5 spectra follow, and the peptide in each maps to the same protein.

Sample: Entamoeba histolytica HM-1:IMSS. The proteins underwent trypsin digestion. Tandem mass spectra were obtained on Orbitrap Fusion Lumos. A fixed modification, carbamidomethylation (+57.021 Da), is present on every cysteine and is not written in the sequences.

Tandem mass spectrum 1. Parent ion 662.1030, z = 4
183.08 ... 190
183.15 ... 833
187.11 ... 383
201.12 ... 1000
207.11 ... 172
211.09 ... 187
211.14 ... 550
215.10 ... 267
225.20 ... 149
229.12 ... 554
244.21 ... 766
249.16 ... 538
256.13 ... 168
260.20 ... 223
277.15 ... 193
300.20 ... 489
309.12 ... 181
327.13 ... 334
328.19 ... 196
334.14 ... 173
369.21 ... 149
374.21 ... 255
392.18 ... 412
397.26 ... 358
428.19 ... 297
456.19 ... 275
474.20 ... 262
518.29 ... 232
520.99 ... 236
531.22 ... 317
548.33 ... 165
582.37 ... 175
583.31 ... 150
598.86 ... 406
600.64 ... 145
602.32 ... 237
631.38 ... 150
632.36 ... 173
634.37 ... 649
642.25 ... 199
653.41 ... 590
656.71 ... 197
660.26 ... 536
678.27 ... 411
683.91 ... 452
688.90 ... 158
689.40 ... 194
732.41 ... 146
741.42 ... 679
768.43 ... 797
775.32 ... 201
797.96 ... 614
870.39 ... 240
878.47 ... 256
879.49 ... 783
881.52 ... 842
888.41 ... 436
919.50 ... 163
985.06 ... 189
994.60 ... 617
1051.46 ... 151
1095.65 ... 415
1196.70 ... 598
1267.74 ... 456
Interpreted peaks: b2-H2O at 183.08, int(PL-CO) at 183.15, int(DV-CO) at 187.11, int(LD-CO) at 201.12, int(PL) at 211.14, int(DV) at 215.10, int(LD) at 229.12, int(LY-CO) at 249.16, y2 at 260.20, int(LY) at 277.15, b4-H2O at 327.13, int(LDV) at 328.19, int(FGE) at 334.14, int(PLY) at 374.21, int(YLD) at 392.18, y3 at 397.26, b5-H2O at 474.20, b6-H2O at 531.22, y10^2 at 548.33, y5 at 582.37, y11^2 at 598.86, int(PLYLD) at 602.32, y12^2 at 634.37, y6 at 653.41, y18^3 at 656.71, b7-H2O at 660.26, b7 at 678.27, y13^2 at 683.91, y14-H2O^2 at 732.41, y14^2 at 741.42, y7 at 768.43, b8 at 775.32, y15^2 at 797.96, b9-H2O at 870.39, y16^2 at 879.49, y8 at 881.52, b9 at 888.41, y9 at 994.60, b10 at 1051.46, y10 at 1095.65, y11 at 1196.70, y12 at 1267.74
Hits:
#1 EAGSFGEPLYLDVATTLLDAGKHIK	0.99

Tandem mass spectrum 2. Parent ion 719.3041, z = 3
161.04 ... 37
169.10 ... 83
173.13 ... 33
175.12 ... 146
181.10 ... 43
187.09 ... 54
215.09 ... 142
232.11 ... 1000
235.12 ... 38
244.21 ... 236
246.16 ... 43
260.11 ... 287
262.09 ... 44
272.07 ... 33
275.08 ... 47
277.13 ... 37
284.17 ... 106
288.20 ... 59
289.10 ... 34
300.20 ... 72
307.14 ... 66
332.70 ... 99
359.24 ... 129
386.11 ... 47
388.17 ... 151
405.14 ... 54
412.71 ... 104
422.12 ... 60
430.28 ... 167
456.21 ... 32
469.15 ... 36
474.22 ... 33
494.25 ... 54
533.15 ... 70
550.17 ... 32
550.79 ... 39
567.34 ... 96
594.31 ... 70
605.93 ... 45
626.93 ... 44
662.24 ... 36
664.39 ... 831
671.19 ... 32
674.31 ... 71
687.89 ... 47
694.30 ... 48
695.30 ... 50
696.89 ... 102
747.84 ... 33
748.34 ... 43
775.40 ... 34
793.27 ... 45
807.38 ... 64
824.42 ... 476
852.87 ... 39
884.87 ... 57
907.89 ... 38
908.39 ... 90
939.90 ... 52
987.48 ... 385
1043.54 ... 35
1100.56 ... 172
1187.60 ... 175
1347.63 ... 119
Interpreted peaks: y1 at 175.12, a2 at 232.11, int(PH) at 235.12, b2 at 260.11, int(NM(ox)) at 262.09, int(CN) at 275.08, y5^2 at 284.17, y2 at 288.20, int(QC) at 289.10, y6^2 at 332.70, y3 at 359.24, b3 at 388.17, y7^2 at 412.71, int(CNM(ox)) at 422.12, y4 at 430.28, y8^2 at 494.25, int(QCNM(ox)) at 550.17, y9^2 at 550.79, y5 at 567.34, y10^2 at 594.31, b5 at 662.24, y6 at 664.39, y11^2 at 674.31, y12^2 at 747.84, y12^2 M+1 at 748.34, y7 at 824.42, y14-CH4SO^2 at 852.87, y14^2 at 884.87, y15-H2O^2 at 939.90, y8 at 987.48, y9 at 1100.56, y10 at 1187.60, y11 at 1347.63
Hits:
#1 CVQCNM(ox)CSLYCPHAAIR	0.99

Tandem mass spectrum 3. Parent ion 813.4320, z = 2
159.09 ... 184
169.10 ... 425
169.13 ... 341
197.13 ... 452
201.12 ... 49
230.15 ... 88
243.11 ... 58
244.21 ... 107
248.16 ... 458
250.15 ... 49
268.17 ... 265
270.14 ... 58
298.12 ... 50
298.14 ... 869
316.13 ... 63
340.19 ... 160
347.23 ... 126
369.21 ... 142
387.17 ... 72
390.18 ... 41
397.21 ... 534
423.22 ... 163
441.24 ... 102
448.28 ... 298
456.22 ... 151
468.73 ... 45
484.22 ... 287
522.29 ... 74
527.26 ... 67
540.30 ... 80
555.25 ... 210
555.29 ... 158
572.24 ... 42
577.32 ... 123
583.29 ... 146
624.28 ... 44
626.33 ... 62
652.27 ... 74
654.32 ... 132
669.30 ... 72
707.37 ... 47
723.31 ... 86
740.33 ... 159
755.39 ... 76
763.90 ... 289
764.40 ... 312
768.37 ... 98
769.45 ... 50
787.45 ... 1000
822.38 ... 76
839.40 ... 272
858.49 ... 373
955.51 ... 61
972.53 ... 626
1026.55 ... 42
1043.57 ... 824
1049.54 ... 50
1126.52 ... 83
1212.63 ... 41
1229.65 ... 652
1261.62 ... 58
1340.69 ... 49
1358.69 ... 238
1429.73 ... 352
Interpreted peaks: Imm-W at 159.09, int(PA) at 169.10, a2 at 169.13, b2 at 197.13, int(TV) at 201.12, y2-H2O at 230.15, y2 at 248.16, b3-H2O at 250.15, b3 at 268.17, int(EW-H2O) at 298.12, int(PAE) at 298.14, int(EW) at 316.13, int(PLE) at 340.19, y3 at 347.23, a4 at 369.21, int(AEW) at 387.17, b4 at 397.21, int(PLET) at 441.24, y4 at 448.28, int(PAEW) at 484.22, y10^2 at 522.29, int(PLETV) at 540.30, int(PAEWA) at 555.25, a5 at 555.29, y5 at 577.32, b5 at 583.29, a6 at 626.33, b6 at 654.32, int(PAEWAN) at 669.30, y14-NH3^2 at 755.39, y14^2 at 763.90, y14^2 M+1 at 764.40, b7 at 768.37, y7-H2O at 769.45, y7 at 787.45, b8-NH3 at 822.38, b8 at 839.40, y8 at 858.49, y9-NH3 at 955.51, y9 at 972.53, y10-NH3 at 1026.55, y10 at 1043.57, b10 at 1049.54, y11-NH3 at 1212.63, y11 at 1229.65, b12-H2O at 1261.62, y12-H2O at 1340.69, y12 at 1358.69, y13 at 1429.73
Hits:
#1 VPAEWANAPLETVTK	0.99

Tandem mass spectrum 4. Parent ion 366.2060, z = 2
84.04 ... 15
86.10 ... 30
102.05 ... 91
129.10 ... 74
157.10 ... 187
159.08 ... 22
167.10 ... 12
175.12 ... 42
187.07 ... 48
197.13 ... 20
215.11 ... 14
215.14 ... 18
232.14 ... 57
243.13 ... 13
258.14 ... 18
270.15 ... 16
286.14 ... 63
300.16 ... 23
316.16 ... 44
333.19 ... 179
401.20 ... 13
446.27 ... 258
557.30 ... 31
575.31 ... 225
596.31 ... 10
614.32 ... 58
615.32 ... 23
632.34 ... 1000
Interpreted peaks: Imm-E-H2O at 84.04, Imm-L/I at 86.10, Imm-E at 102.05, a2 at 129.10, b2 at 157.10, int(TG) at 159.08, y1 at 175.12, int(GE) at 187.07, int(LT-H2O) at 197.13, y2-NH3 at 215.11, int(LT) at 215.14, y2 at 232.14, int(EL) at 243.13, a3 at 258.14, b3 at 286.14, int(GEL) at 300.16, y3-NH3 at 316.16, y3 at 333.19, int(GELT) at 401.20, y4 at 446.27, y5 at 575.31, y6-H2O at 614.32, y6-NH3 at 615.32, y6 at 632.34
Hits:
#1 VGELTGR	0.99

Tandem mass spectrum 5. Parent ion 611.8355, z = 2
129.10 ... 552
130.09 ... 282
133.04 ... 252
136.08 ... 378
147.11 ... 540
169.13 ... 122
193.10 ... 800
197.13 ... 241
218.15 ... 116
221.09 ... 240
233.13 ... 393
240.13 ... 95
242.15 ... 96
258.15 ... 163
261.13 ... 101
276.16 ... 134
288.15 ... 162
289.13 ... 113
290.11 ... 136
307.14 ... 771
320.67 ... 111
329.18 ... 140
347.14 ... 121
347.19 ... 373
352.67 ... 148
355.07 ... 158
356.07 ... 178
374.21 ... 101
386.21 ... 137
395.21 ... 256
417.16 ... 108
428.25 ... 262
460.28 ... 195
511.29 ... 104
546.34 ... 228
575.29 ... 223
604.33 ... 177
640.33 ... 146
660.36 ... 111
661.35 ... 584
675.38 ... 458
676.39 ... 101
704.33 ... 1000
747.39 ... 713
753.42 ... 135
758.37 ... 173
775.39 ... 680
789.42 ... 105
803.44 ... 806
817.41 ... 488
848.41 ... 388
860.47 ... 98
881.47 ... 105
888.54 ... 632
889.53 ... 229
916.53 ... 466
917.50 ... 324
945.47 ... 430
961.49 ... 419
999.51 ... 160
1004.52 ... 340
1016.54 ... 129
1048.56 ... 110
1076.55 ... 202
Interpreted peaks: y1-H2O at 129.10, y1-NH3 at 130.09, Imm-C(cam) at 133.04, Imm-Y at 136.08, y1 at 147.11, y2-H2O at 289.13, y2-NH3 at 290.11, y2 at 307.14, b4 at 546.34, b5 at 675.38, b6 at 803.44, b7 at 916.53, y8-H2O at 1048.56, b8 at 1076.55
Hits:
#1 RLYLEQICK	0.99
Apparently also in the isolation window: GYSGISAEEIAK, charge 2, m/z 612.81; its peaks: y2 at 218.15, b2 at 221.09, y4 at 460.28, y6 at 660.36, y7 at 747.39, y8 at 860.47, y10 at 1004.52

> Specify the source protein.
pyruvate dehydrogenase (NADP(+)) (EHI_051060, C4LTX6).

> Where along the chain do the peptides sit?
VGELTGR (246-252), EAGSFGEPLYLDVATTLLDAGKHIK (328-352), VPAEWANAPLETVTK (612-626), CVQCNMCSLYCPHAAIR (683-699), RLYLEQICK (878-886).

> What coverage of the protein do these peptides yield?
In residues: 73 of 1162, or 6%.